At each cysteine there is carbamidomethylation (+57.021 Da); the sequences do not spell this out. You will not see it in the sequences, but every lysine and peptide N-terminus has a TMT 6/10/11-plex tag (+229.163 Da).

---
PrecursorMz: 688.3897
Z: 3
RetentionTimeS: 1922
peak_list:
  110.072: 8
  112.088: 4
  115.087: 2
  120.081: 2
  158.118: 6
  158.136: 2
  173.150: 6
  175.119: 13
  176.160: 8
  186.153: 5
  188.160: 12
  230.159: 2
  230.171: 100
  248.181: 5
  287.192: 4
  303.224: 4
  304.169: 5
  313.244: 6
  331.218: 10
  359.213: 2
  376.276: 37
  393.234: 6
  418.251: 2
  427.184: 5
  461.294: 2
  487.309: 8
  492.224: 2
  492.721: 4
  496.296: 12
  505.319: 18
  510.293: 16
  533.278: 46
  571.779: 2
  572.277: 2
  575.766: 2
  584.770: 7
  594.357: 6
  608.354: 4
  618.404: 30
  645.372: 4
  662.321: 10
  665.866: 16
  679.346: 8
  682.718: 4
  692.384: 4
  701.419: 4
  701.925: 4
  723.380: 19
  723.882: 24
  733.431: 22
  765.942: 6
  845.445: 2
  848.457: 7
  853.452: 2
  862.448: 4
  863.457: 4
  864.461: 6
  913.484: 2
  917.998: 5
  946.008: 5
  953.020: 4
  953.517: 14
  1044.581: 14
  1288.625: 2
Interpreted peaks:
* 376.276 = y1 +K
* 505.319 = y2 +E
* 618.404 = y3 +I
* 733.431 = y4 +D
* 848.457 = y5 +D
* 1044.581 = y7 +PV
* 701.419 = y8++ +K
* 765.942 = y9++ +E
* 331.218 = b1 +T
* 418.251 = b2 +S
* 533.278 = b3 +D
* 662.321 = b4 +E
* 510.293 = b5++ +K
* 608.354 = b7++ +PV
* 665.866 = b8++ +D
* 723.380 = b9++ +D
* 487.309 = y2-H2O
* 303.224 = a1
* 682.718 = prec-NH3+++
* 427.184 = int PVDD
* 230.171 = tag ion
* 701.925 = y8++ iso1
* 723.882 = b9++ iso1
Candidate: TSDEKPVDDIEK, probability 99%
Modified residues: only the fixed ones | Formula: C81[13C]12H154N17[15N]3O31 | Monoisotopic mass: 2062.1403 Da | Mass error: +3.4 ppm | Explained intensity: 67% | Cleavages seen: 10 of 11 | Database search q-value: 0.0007

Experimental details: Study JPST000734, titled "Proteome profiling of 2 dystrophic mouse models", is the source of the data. The material is from Mus musculus. Enzyme: trypsin. Data were collected with HCD fragmentation on Q Exactive.